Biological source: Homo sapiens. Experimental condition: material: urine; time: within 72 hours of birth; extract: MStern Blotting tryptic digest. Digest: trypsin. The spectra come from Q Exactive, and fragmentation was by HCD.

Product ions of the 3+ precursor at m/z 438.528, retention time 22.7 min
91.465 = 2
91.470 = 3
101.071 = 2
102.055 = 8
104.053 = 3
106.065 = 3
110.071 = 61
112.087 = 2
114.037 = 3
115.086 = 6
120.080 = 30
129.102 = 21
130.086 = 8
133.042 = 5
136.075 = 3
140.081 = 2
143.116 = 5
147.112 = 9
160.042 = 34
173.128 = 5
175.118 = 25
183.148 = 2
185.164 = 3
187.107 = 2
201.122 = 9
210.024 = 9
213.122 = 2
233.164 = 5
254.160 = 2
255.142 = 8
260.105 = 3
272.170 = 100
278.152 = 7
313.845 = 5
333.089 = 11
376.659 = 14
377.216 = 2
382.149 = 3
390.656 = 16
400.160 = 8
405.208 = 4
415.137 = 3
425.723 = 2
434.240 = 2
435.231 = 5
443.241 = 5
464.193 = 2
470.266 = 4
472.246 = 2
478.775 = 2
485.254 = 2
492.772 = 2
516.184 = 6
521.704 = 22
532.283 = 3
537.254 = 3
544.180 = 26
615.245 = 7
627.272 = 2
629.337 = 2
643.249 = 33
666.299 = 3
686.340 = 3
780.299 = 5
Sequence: C(+39.99)RDEVHFDPR, 0.70; else other, 0.30
Observed mass: 1312.562 Da
Fragment annotation: [(175.118, "y1"), (272.170, "y2"), (415.137, "b3"), (544.180, "b4"), (643.249, "b5"), (780.299, "b6"), (390.656, "b6++"), (464.193, "b7++"), (521.704, "b8++"), (254.160, "y2-H2O"), (255.142, "y2-NH3"), (516.184, "a4"), (400.160, "int HFD"), (102.055, "imm. E"), (110.071, "imm. H"), (112.087, "imm. R-NH3"), (120.080, "imm. F")]